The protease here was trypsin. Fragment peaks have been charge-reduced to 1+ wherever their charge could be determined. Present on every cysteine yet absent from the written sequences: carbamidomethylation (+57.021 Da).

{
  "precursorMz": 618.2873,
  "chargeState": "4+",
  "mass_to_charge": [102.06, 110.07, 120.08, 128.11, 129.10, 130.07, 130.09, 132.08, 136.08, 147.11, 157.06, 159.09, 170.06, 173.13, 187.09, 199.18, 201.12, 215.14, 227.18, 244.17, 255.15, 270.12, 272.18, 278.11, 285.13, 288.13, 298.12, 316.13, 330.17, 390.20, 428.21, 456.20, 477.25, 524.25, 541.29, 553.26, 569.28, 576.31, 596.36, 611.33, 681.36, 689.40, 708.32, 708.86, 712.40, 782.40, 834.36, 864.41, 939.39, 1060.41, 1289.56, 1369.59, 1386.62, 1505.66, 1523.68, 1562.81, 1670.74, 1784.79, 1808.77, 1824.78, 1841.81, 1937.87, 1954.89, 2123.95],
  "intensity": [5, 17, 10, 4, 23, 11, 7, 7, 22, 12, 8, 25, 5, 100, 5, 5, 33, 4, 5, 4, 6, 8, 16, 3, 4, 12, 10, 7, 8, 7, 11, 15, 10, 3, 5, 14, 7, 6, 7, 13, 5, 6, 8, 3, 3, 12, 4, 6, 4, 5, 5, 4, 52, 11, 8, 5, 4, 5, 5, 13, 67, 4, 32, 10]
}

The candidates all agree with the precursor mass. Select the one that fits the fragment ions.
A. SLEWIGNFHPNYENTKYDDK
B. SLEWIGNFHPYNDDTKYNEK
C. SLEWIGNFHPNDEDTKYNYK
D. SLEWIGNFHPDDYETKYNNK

B

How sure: 0.99
What each peak is: a2 at 173.13, y15 at 1841.81, y11 at 1386.62, b2 at 201.12, y16 at 1954.89, imm(W) at 159.09, y1-H2O at 129.10, imm(Y) at 136.08, imm(H) at 110.07, int GNFH at 456.20, y4 at 553.26, y15-NH3 at 1824.78, y1 at 147.11, int EW-CO at 288.13, y6 at 782.40, y12-H2O at 1505.66, y17-NH3 at 2123.95, int EW-H2O at 298.12, imm(F) at 120.08, b3 at 330.17, y12 at 1523.68, y1-NH3 at 130.09, int EW at 316.13, y3 at 390.20, y3-NH3 2+ at 187.09, y10 at 1289.56, y14 at 1784.79, imm(E) at 102.06, y5 at 681.36, y13 at 1670.74, y16-NH3 at 1937.87, int FH at 285.13, y11-NH3 at 1369.59, int YN at 278.11